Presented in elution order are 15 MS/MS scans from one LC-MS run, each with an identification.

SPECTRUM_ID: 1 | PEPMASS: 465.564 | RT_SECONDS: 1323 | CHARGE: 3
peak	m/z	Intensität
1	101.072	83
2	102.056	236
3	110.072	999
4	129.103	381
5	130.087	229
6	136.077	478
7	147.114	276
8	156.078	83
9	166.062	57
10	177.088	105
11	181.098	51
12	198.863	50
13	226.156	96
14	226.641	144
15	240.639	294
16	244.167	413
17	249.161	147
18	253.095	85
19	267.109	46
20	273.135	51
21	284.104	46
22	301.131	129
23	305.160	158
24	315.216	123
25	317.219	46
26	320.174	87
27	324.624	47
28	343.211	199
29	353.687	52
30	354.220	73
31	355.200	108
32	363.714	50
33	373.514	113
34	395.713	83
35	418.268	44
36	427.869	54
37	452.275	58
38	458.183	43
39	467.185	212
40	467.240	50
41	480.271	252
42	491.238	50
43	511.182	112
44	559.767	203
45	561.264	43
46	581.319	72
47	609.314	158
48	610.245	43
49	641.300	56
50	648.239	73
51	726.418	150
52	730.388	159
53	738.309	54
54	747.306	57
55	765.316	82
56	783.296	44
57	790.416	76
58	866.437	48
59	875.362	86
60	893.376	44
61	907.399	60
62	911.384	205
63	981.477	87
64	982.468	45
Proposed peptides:
#1 IYHDEEHVQPK - 0.99
Bonds covered: 6 of 10; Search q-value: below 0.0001
Fragment ions: {"y1 +K": 147.114, "y2 +P": 244.167, "y7": 866.437, "y8 +D": 981.477, "y8 2+": 491.238, "y9 2+ +H": 559.767, "y9 3+": 373.514, "y10 2+ +Y": 641.300, "y10 3+": 427.869, "y1-H2O": 129.103, "y1-NH3": 130.087, "y2-H2O": 226.156, "y3-NH3": 355.200, "a2": 249.161, "internal-HDEE": 511.182, "immonium Q": 101.072, "immonium E": 102.056, "immonium H": 110.072, "immonium Y": 136.077}

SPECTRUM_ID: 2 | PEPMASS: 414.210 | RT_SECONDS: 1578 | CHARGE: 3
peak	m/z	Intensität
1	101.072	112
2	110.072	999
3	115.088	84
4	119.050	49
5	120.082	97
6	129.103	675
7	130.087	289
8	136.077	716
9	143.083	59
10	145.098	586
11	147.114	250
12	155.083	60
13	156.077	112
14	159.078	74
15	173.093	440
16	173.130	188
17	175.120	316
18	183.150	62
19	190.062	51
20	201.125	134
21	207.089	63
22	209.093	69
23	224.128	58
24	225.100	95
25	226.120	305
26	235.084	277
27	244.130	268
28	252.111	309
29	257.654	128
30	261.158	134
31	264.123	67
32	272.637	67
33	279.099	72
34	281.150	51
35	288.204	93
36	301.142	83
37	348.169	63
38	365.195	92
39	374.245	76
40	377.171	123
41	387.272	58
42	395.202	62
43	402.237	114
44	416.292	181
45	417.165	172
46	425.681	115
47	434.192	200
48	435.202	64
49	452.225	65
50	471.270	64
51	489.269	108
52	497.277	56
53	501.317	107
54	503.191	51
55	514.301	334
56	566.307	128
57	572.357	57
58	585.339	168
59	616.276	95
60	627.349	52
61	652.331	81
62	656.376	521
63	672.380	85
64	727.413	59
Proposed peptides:
#1 NHISHYDLNK - 0.99
Bonds covered: 8 of 9; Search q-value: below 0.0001
Fragment ions: {"y1 +K": 147.114, "y2 +N": 261.158, "y3 +L": 374.245, "y4 +D": 489.269, "y5 +Y": 652.331, "y6 2+ +H": 395.202, "b2 +NH": 252.111, "b3 +I": 365.195, "b4 +S": 452.225, "b7 2+ +HYD": 434.192, "y1-H2O": 129.103, "y1-NH3": 130.087, "y2-NH3": 244.130, "b2-NH3": 235.084, "b3-NH3": 348.169, "b4-NH3": 435.202, "b7-NH3 2+": 425.681, "internal-SHYD": 503.191, "immonium H": 110.072, "immonium Y": 136.077}

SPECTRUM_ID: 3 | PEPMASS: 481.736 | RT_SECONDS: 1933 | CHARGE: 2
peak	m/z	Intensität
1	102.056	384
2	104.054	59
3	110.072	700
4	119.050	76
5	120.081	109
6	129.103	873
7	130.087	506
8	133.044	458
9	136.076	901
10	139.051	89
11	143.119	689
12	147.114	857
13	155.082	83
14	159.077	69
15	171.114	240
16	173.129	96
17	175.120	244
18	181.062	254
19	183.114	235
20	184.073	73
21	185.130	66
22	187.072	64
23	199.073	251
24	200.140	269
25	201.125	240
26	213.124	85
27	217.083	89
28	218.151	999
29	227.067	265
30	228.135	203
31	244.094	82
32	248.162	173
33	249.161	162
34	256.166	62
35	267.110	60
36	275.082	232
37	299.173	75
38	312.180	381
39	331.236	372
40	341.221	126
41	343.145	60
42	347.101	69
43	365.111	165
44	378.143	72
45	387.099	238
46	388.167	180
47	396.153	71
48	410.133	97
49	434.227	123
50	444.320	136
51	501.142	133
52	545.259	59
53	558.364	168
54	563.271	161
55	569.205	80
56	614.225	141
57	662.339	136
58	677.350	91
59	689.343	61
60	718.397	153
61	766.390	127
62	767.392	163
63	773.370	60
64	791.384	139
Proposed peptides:
#1 EDC[Carbamidomethyl]NIIAK - 0.99
Bonds covered: 6 of 7; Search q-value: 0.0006
Fragment ions: {"y1 +K": 147.114, "y2 +A": 218.151, "y3 +I": 331.236, "y4 +I": 444.320, "y5 +N": 558.364, "y6 +C[Carbamidomethyl]": 718.397, "y1-H2O": 129.103, "y1-NH3": 130.087, "y2-H2O": 200.140, "y2-NH3": 201.125, "b2-H2O": 227.067, "b3-H2O": 387.099, "b4-H2O": 501.142, "b5-H2O": 614.225, "a1": 102.056, "a2": 217.083, "internal-NII": 341.221, "internal-C[Carbamidomethyl]NI": 388.167, "immonium C(cam)": 133.044}

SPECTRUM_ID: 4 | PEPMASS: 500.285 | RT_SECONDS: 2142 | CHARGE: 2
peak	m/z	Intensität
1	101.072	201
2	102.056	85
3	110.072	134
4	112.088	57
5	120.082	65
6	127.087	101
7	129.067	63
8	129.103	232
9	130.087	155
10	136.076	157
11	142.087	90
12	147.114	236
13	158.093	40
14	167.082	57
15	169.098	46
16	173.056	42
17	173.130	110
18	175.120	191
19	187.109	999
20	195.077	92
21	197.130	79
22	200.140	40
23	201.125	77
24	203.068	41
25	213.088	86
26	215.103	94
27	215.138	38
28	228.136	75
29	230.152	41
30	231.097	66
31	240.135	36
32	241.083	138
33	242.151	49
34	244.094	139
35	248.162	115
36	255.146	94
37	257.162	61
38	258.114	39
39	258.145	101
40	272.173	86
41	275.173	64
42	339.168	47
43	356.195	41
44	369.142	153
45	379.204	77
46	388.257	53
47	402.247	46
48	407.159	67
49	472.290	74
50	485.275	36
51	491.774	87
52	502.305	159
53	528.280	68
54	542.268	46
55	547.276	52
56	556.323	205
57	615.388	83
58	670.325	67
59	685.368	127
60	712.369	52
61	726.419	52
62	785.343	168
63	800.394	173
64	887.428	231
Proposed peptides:
#1 RLEEPSIR - 0.90
Bonds covered: 3 of 7; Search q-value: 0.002
Fragment ions: {"y1 +R": 175.120, "y4 +PSI": 472.290, "b4": 528.280, "b6 +PS": 712.369, "y1-NH3": 158.093, "y4-NH3 2+": 228.136, "p-NH3 2+": 491.774, "immonium E": 102.056, "immonium R-NH3": 112.088}

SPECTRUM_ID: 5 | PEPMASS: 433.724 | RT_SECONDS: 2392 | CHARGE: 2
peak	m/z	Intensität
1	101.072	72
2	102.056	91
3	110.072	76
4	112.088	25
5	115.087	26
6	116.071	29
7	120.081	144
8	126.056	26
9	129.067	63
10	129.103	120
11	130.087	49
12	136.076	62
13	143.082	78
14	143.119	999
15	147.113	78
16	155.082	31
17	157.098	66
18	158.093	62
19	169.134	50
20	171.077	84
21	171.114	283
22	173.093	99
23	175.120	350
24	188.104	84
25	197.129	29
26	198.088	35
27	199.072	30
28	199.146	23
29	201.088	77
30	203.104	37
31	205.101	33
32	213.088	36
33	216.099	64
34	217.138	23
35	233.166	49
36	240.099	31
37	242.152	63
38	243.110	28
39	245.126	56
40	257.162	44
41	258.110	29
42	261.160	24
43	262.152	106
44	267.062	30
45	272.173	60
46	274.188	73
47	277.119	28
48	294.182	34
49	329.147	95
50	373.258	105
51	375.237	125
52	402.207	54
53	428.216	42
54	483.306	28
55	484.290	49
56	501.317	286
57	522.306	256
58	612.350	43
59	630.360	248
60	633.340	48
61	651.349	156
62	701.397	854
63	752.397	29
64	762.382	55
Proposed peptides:
#1 NTEFLSR - 0.99
Bonds covered: 6 of 6; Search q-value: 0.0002
Fragment ions: {"y1 +R": 175.120, "y2 +S": 262.152, "y3 +L": 375.237, "y4 +F": 522.306, "y5 +E": 651.349, "y6 +T": 752.397, "b2 +NT": 216.099, "y1-NH3": 158.093, "y2-NH3": 245.126, "y5-H2O": 633.340, "b2-H2O": 198.088, "b2-NH3": 199.072, "a2": 188.104, "immonium E": 102.056, "immonium R-NH3": 112.088, "immonium F": 120.081}

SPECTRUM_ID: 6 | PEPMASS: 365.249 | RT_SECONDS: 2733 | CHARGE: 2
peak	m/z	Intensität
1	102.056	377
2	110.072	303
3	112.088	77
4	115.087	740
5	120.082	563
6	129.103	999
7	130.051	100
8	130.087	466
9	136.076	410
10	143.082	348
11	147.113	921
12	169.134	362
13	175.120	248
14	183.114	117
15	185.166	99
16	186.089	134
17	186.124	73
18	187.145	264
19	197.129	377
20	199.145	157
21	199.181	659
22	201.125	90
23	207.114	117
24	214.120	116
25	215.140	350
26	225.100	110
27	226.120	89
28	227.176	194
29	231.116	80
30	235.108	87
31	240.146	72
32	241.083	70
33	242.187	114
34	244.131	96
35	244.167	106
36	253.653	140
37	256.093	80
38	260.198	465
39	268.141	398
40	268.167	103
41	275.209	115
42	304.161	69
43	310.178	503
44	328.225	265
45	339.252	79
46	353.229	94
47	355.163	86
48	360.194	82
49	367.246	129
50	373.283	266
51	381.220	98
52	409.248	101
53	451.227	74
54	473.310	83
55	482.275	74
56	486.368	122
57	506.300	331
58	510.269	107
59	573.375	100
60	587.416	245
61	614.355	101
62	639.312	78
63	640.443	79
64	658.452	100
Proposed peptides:
#1 AATILIK - 0.99
Bonds covered: 6 of 6; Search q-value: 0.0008
Fragment ions: {"y1 +K": 147.113, "y2 +I": 260.198, "y3 +L": 373.283, "y4 +I": 486.368, "y5 +T": 587.416, "y6 +A": 658.452, "b2 +AA": 143.082, "b3 +T": 244.131, "y1-H2O": 129.103, "y1-NH3": 130.087, "y2-H2O": 242.187, "y6-H2O": 640.443, "b3-H2O": 226.120, "a2": 115.087, "internal-TIL": 328.225}

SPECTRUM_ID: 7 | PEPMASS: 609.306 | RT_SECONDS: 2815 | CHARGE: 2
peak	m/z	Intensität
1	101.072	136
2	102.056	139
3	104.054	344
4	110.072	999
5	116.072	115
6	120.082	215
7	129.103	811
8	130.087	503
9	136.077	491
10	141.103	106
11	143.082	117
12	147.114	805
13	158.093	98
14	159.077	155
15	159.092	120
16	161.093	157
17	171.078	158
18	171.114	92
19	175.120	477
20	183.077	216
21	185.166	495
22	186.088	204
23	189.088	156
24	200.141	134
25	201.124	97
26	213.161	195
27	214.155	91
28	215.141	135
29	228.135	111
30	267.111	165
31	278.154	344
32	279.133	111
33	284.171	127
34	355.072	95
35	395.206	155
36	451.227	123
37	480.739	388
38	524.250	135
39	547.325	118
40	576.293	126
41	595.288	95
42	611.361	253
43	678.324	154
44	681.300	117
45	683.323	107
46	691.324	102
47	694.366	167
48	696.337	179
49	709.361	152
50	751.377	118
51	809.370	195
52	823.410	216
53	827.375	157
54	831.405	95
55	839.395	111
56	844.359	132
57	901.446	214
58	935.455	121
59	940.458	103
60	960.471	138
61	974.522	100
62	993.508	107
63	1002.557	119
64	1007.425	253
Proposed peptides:
#1 ASVHEATMLMK - 0.99
Bonds covered: 9 of 10; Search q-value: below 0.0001
Fragment ions: {"y1 +K": 147.114, "y2 +M": 278.154, "y6": 694.366, "y7 +E": 823.410, "y8 +H": 960.471, "y8 2+": 480.739, "b2 +AS": 159.077, "b4 +VH": 395.206, "b5 +E": 524.250, "b6 +A": 595.288, "b7 +T": 696.337, "b8 +M": 827.375, "b9 +L": 940.458, "y1-H2O": 129.103, "y1-NH3": 130.087, "b7-H2O": 678.324, "b8-H2O": 809.370, "immonium E": 102.056, "immonium M": 104.054, "immonium H": 110.072}

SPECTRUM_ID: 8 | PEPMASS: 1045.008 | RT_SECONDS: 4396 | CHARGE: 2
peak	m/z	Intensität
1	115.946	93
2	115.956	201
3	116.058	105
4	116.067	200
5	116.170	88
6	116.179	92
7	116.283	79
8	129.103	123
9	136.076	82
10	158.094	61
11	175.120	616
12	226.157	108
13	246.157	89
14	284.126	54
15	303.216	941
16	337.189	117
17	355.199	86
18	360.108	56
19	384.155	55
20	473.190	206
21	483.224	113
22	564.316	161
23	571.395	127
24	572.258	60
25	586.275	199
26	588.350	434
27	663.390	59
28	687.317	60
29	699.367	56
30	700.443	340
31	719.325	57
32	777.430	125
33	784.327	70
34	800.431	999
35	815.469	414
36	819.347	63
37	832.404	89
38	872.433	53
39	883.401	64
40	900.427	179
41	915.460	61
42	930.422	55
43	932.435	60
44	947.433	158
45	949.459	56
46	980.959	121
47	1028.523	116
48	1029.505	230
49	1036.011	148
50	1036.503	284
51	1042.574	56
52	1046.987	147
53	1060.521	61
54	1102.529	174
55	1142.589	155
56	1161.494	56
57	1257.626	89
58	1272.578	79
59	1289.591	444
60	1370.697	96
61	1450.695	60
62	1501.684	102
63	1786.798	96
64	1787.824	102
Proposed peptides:
#1 KPEGC[Carbamidomethyl]FLDINDPDGIDKR - 0.99
Bonds covered: 13 of 17; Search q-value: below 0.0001
Fragment ions: {"y1 +R": 175.120, "y2 +K": 303.216, "y5 +GID": 588.350, "y7 +PD": 800.431, "y8 +D": 915.460, "y9 +N": 1029.505, "y10 +I": 1142.589, "y11 +D": 1257.626, "y12 +L": 1370.697, "y16 2+": 932.435, "y17 2+ +P": 980.959, "b2 +KP": 226.157, "b3 +E": 355.199, "b5 +GC[Carbamidomethyl]": 572.258, "b6 +F": 719.325, "b7 +L": 832.404, "b8 +D": 947.433, "b9 +I": 1060.521, "b11 +ND": 1289.591, "b13 +PD": 1501.684, "b16 +GID": 1786.798, "y1-NH3": 158.094, "b3-H2O": 337.189, "b11-NH3": 1272.578, "p-H2O 2+": 1036.011, "p-NH3 2+": 1036.503, "internal-PEG": 284.126}

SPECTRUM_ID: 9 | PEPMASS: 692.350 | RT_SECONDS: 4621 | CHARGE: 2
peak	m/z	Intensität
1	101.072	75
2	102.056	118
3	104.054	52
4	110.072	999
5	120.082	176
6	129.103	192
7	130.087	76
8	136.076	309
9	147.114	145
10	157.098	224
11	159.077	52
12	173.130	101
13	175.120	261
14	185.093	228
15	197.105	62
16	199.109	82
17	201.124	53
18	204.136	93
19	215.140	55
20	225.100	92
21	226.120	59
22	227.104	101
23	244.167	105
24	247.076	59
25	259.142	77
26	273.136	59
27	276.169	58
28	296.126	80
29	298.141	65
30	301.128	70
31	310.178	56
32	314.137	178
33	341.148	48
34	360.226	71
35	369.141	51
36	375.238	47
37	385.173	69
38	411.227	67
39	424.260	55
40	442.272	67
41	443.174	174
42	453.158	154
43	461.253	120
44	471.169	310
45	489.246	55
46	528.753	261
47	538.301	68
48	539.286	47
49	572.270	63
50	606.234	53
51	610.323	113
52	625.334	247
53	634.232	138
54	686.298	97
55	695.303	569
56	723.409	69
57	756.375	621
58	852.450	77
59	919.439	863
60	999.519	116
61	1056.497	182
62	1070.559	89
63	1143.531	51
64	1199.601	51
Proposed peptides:
#1 SPEAFEIAQTYK - 0.99
Bonds covered: 10 of 11; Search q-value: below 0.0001
Fragment ions: {"y1 +K": 147.114, "y2 +Y": 310.178, "y3 +T": 411.227, "y4 +Q": 539.286, "y5 +A": 610.323, "y6 +I": 723.409, "y7 +E": 852.450, "y8 +F": 999.519, "y9 +A": 1070.559, "y10 +E": 1199.601, "b2 +SP": 185.093, "b3 +E": 314.137, "b4 +A": 385.173, "y1-H2O": 129.103, "y1-NH3": 130.087, "b3-H2O": 296.126, "b10-H2O": 1056.497, "a2": 157.098, "internal-PEA": 298.141, "immonium Q": 101.072, "immonium E": 102.056, "immonium F": 120.082, "immonium Y": 136.076}

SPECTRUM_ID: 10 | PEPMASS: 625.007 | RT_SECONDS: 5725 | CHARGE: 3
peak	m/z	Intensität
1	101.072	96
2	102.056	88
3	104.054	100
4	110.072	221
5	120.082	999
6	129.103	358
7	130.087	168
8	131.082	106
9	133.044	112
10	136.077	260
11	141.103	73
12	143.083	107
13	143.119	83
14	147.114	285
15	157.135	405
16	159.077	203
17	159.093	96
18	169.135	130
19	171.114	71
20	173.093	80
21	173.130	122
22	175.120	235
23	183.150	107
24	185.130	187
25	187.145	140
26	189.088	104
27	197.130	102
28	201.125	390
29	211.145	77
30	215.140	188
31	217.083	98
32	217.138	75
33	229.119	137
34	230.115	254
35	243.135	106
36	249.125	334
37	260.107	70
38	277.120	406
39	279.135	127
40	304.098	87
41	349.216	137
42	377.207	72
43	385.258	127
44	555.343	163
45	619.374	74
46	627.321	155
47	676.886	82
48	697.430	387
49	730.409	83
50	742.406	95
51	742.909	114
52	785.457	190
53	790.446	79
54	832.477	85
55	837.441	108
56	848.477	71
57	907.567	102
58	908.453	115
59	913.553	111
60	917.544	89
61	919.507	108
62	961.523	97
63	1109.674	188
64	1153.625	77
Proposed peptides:
#1 FEIMDGAPVKGETIPIR - 0.99
Bonds covered: 9 of 16; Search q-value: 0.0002
Fragment ions: {"y1 +R": 175.120, "y3 +PI": 385.258, "y7": 785.457, "y8 +K": 913.553, "y10 +PV": 1109.674, "y10 2+": 555.343, "y12 2+ +GA": 619.374, "y13 2+ +D": 676.886, "y14 2+ +M": 742.406, "b2 +FE": 277.120, "a2": 249.125, "internal-MDG": 304.098, "immonium E": 102.056, "immonium M": 104.054, "immonium F": 120.082, "y14 2+ isotope": 742.909}

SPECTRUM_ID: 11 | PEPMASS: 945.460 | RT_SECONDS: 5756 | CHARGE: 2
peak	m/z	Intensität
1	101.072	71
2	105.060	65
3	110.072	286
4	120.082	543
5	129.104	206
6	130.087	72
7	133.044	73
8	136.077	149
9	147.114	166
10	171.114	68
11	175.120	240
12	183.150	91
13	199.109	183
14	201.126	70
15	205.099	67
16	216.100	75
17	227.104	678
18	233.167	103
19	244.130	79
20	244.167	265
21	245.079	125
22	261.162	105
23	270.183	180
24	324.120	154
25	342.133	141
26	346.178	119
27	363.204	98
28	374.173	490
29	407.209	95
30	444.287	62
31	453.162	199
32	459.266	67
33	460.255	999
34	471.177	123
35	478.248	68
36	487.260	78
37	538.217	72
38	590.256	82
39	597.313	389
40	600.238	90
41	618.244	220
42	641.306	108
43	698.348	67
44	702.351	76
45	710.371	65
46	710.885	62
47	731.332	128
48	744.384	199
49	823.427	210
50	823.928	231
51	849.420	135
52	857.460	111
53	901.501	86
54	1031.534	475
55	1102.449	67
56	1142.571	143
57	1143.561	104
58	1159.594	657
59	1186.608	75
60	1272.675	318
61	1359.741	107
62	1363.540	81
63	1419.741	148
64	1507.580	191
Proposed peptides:
#1 EDPEFIQSSLFHPSTR - 0.99
Bonds covered: 12 of 15; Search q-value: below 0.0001
Fragment ions: {"y1 +R": 175.120, "y3 +ST": 363.204, "y4 +P": 460.255, "y5 +H": 597.313, "y6 +F": 744.384, "y7 +L": 857.460, "y9 +SS": 1031.534, "y10 +Q": 1159.594, "y11 +I": 1272.675, "y12 +F": 1419.741, "y12 2+": 710.371, "y14 2+ +PE": 823.427, "b2 +ED": 245.079, "b3 +P": 342.133, "b4 +E": 471.177, "b5 +F": 618.244, "b6 +I": 731.332, "y3-NH3": 346.178, "y10-NH3": 1142.571, "b3-H2O": 324.120, "b4-H2O": 453.162, "b5-H2O": 600.238, "internal-PE-CO": 199.109, "internal-SL": 201.126, "internal-QS": 216.100, "internal-PE": 227.104, "internal-FI-CO": 233.167, "internal-FI": 261.162, "internal-PEF": 374.173, "internal-PEFI": 487.260, "internal-PEFIQS": 702.351, "immonium Q": 101.072, "immonium H": 110.072, "immonium F": 120.082, "y14 2+ isotope": 823.928}

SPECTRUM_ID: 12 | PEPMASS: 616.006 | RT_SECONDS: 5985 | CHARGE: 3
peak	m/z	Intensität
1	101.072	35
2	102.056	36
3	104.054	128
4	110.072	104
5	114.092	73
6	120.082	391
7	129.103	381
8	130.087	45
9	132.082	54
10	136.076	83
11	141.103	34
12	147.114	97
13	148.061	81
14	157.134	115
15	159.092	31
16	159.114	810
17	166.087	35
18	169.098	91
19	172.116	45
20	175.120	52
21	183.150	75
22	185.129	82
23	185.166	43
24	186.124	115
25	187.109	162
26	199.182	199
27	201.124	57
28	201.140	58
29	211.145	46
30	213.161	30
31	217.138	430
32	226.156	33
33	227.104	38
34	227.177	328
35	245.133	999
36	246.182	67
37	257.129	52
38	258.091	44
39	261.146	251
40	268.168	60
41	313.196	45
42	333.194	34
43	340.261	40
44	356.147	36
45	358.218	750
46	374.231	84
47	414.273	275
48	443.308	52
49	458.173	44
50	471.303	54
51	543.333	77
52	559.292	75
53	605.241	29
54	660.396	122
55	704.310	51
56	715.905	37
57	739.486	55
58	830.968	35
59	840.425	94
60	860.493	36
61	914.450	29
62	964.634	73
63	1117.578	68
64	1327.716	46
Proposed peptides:
#1 SVFGKPLPC[Carbamidomethyl]AEFVPAVK - 0.99
Bonds covered: 8 of 16; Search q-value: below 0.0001
Fragment ions: {"y1 +K": 147.114, "y2 +V": 246.182, "y3 2+ +A": 159.114, "y4 +P": 414.273, "y8": 860.493, "y10 +PC[Carbamidomethyl]": 1117.578, "y10 2+": 559.292, "y12 +PL": 1327.716, "b2 +SV": 187.109, "y1-H2O": 129.103, "y1-NH3": 130.087, "b2-H2O": 169.098, "internal-VPA": 268.168, "internal-FGK": 333.194, "internal-PC[Carbamidomethyl]AE": 458.173, "internal-PC[Carbamidomethyl]AEF": 605.241, "internal-PC[Carbamidomethyl]AEFV": 704.310, "immonium E": 102.056, "immonium F": 120.082}

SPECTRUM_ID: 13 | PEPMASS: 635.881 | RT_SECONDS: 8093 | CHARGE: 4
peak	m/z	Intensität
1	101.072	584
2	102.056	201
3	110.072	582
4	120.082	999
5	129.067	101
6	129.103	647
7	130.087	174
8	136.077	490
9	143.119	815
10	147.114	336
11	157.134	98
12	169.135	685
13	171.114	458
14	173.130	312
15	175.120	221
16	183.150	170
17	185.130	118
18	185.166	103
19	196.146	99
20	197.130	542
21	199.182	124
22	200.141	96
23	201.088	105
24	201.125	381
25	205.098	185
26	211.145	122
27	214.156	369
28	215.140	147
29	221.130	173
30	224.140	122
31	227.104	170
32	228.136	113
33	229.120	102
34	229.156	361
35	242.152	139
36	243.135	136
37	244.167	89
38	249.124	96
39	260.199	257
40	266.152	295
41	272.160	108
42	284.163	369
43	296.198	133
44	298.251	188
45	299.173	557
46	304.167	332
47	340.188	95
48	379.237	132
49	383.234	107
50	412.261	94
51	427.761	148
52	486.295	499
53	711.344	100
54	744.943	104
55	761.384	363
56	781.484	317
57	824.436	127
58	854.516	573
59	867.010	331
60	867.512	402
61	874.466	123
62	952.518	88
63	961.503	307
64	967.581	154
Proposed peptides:
#1 AVQLPVSIPFHSEILKPVVPELK - 0.90
Bonds covered: 9 of 22; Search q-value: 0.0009
Fragment ions: {"y1 +K": 147.114, "y2 +L": 260.199, "y4 +PE": 486.295, "y7 +PVV": 781.484, "y13 2+": 744.943, "y15 2+ +PF": 867.010, "b2 +AV": 171.114, "b3 +Q": 299.173, "b4 +L": 412.261, "y1-H2O": 129.103, "y1-NH3": 130.087, "a2": 143.119, "internal-PVS-H2O": 266.152, "internal-PVS": 284.163, "internal-PVV": 296.198, "internal-PEL": 340.188, "immonium Q": 101.072, "immonium E": 102.056, "immonium H": 110.072, "immonium F": 120.082, "y15 2+ isotope": 867.512}

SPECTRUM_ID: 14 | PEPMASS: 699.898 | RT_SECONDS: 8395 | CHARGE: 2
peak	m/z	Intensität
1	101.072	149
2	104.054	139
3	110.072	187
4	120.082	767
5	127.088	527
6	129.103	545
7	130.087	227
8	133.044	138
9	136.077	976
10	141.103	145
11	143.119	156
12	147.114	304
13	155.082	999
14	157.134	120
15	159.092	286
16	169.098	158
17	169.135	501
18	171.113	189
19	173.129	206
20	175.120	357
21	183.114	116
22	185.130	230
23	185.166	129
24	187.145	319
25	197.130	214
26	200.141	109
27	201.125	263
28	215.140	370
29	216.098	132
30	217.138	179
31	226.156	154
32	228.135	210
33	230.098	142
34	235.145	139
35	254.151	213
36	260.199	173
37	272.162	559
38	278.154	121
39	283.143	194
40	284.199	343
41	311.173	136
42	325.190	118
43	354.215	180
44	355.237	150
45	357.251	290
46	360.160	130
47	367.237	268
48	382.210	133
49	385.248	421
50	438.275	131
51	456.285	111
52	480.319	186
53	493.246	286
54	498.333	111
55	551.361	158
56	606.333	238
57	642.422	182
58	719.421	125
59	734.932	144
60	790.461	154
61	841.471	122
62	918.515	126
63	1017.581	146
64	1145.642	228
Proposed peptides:
#1 GPVGAVQAILSQMK - 0.99
Bonds covered: 11 of 13; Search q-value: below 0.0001
Fragment ions: {"y1 +K": 147.114, "y2 +M": 278.154, "y4 +SQ": 493.246, "y5 +L": 606.333, "y6 +I": 719.421, "y7 +A": 790.461, "y8 +Q": 918.515, "y9 +V": 1017.581, "y11 +GA": 1145.642, "b2 +GP": 155.082, "b3 +V": 254.151, "b4 +G": 311.173, "b5 +A": 382.210, "y1-H2O": 129.103, "y1-NH3": 130.087, "a2": 127.088, "a3": 226.156, "a5": 354.215, "internal-VGA": 228.135, "internal-PVGA": 325.190, "internal-AILS": 385.248, "immonium Q": 101.072, "immonium M": 104.054}

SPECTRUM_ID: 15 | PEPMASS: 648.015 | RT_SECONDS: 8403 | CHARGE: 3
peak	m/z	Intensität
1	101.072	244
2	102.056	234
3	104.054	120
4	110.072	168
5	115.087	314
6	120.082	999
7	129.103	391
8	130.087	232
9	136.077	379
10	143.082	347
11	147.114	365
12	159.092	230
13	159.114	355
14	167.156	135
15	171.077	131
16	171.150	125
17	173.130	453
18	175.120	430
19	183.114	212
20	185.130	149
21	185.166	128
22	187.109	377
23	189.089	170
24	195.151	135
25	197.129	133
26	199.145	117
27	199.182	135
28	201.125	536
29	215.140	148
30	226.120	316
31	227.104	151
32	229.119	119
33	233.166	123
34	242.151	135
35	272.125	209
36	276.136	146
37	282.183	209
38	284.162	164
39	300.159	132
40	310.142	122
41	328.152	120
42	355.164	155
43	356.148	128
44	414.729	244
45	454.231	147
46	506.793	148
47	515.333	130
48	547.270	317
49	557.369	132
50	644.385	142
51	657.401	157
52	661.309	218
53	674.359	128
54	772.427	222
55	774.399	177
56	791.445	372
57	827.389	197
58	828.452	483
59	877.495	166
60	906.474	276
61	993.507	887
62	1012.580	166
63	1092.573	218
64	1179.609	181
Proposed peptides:
#1 ADIFQVPETLPQEVLDK - 0.90
Bonds covered: 4 of 16; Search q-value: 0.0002
Fragment ions: {"y1 +K": 147.114, "y7": 828.452, "y7 2+": 414.729, "b3 +ADI": 300.159, "b6 +FQV": 674.359, "y1-H2O": 129.103, "y1-NH3": 130.087, "immonium Q": 101.072, "immonium E": 102.056, "immonium F": 120.082}
Probably co-isolated: LSVSDFENLIR (2+), giving y1 175.120, b2 201.125, y4 515.333, y6 791.445, y7 906.474, y8 993.507, y9 1092.573, y10 1179.609

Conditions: The sample was obtained from Candida albicans. The study examines how loss of the main mitochondrial RNA-degrading complex (mtEXO) changes the mitochondrial proteome of Candida albicans. Proteins from mitochondria isolated from mutant and control strains were compared by LC-MS/MS. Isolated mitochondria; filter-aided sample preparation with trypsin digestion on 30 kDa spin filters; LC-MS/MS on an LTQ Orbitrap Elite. Sample conditions: material: isolated mitochondria; extract: FASP trypsin digest. Protease: trypsin. MS instrument: LTQ Orbitrap Elite | fragmentation: HCD.